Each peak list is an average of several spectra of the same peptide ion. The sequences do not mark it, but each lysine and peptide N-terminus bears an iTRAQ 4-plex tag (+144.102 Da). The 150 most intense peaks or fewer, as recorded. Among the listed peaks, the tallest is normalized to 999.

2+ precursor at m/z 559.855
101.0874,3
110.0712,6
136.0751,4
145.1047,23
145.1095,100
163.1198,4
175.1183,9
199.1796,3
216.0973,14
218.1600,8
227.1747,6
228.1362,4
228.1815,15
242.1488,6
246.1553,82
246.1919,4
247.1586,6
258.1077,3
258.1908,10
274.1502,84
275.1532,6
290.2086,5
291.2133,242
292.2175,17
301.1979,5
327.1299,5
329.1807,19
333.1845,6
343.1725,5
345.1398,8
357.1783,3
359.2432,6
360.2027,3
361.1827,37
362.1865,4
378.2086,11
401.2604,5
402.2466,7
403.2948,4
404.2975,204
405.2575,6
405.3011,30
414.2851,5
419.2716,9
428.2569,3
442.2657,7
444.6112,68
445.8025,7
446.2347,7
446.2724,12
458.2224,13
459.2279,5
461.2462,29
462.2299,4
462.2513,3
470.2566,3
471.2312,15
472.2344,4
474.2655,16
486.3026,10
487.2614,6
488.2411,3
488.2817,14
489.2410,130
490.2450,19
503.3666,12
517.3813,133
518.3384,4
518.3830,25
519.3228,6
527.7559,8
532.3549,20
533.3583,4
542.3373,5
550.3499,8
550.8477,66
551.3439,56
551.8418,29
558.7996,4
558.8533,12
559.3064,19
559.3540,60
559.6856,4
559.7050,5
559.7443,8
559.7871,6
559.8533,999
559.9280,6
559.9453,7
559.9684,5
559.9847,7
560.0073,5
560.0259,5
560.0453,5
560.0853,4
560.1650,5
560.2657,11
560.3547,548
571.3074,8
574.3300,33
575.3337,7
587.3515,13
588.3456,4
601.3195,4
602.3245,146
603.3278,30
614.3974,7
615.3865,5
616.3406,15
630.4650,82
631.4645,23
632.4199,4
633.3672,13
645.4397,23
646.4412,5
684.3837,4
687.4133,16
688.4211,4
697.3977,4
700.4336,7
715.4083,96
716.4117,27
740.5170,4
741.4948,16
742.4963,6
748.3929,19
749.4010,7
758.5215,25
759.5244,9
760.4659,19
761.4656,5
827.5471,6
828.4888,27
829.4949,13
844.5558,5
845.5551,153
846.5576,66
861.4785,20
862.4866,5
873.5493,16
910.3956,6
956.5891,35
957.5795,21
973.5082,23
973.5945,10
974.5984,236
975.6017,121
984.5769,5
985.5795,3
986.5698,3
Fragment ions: y(1) +K (291.21); y(2) +L (404.30); y(3) +L (517.38); y(4) +L (630.47); y(5) +Q (758.52); y(6) +S (845.56); b(1) +E (274.15); b(2) +S (361.18); b(3) +Q (489.24); b(4) +L (602.32); b(5) +L (715.41); b(6) +L (828.49); y(5)-NH3 (741.49); y(6)-H2O (827.55); b(2)-H2O (343.17); b(3)-H2O (471.23); b(5)-H2O (697.40); a(1) (246.16); a(2) (333.18); a(3) (461.25); a(4) (574.33); a(5) (687.41); parent-H2O²⁺ (550.85); parent²⁺ (559.85); LL-CO internal (199.18); SQ internal (216.10); LL internal (227.17); QL internal (242.15); SQL internal (329.18); SQLL internal (442.27); intact tag (145.11); a(1)+i (247.16); b(1)+i (275.15); y(1)+i (292.22); b(2)+i (362.19); y(2)+i (405.30); a(3)+i (462.25); b(3)-H2O+i (472.23); b(3)+i (490.25); y(3)+i (518.38); parent-H2O²⁺+i (551.34); parent-H2O²⁺+2i (551.84); a(4)+i (575.33); b(4)+i (603.33); y(4)+i (631.46); a(5)+i (688.42); b(5)+i (716.41); y(5)-NH3+i (742.50); y(5)+i (759.52); b(6)+i (829.49); y(6)+i (846.56)
Possible identities:
#1 ESQLLLK	99%
Elemental formula: C45[13C]6H91N11[15N]2O14
Theoretical neutral mass: 1117.6950 Da
Matched intensity: 64%
Cleavages seen: 6 of 6
Order not shown by the fragments: none

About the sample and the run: Derived from Plasmodium falciparum. Fragmentation was carried out by HCD.